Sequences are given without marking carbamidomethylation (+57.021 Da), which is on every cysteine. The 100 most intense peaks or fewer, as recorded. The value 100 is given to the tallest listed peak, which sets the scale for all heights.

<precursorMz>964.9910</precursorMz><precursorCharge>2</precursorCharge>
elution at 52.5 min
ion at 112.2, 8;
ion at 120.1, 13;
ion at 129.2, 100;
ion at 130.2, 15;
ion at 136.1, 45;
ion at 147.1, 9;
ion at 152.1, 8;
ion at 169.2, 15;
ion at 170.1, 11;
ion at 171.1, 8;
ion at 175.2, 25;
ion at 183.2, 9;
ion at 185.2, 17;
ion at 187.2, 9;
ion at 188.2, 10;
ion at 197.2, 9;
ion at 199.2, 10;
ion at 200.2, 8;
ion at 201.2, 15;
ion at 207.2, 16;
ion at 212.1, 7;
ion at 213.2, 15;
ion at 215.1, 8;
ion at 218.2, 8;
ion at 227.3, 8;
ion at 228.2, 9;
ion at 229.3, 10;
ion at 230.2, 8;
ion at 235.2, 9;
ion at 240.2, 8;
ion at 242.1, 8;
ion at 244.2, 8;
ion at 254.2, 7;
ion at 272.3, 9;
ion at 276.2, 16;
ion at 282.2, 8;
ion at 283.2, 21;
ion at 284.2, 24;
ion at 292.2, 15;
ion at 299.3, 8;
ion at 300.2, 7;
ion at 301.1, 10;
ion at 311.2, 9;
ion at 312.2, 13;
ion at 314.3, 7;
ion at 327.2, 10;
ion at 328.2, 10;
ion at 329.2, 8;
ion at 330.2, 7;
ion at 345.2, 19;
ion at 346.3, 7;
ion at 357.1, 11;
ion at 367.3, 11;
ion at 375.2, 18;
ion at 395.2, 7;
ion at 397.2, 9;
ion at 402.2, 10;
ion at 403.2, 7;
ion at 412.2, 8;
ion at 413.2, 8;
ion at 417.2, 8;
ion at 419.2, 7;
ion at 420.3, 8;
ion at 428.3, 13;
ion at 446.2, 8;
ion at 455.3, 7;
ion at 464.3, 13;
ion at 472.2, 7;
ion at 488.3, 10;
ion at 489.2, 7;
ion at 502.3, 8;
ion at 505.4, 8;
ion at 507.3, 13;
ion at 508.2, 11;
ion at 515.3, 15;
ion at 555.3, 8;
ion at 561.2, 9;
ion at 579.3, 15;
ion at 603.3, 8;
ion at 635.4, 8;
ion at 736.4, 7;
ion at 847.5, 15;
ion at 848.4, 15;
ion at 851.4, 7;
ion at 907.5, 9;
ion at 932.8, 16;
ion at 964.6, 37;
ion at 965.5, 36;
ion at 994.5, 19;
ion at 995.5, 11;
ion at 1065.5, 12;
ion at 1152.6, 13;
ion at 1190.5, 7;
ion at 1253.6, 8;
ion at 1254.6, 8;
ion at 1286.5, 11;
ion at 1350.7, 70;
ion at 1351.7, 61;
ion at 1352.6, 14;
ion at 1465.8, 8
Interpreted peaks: y1 +R at 175.2; y4 +AFN at 507.3; y8 at 847.5; y9 +F at 994.5; y10 +A at 1065.5; y11 +S at 1152.6; y12 +T at 1253.6; y13 +P at 1350.7; b2 +AY at 235.2; b4 +KT at 464.3; b5 +D at 579.3; y3-NH3 at 419.2; y5-NH3 at 603.3; b3-H2O at 345.2; b4-H2O at 446.2; b5-H2O at 561.2; a2 at 207.2; imm(F) at 120.1; imm(Y) at 136.1; y9 iso1 at 995.5; y12 iso1 at 1254.6; y13 iso1 at 1351.7
Peptide candidates:
#1 AYKTDPTSAFGGIIAFNR (confidence 90%)
Share of listed intensity explained: 31% | Bonds covered: 10 of 17 | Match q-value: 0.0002 | Precursor neutral mass: 1927.967 Da

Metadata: Material from Escherichia coli was analysed. Conditions of this sample: material: cell pellet; medium: Mueller-Hinton II broth; time: overnight culture. The digestion used trypsin. Mass spectrometer Orbitrap Fusion Lumos, fragmentation HCD. Fragment tolerance: 0.5 m/z.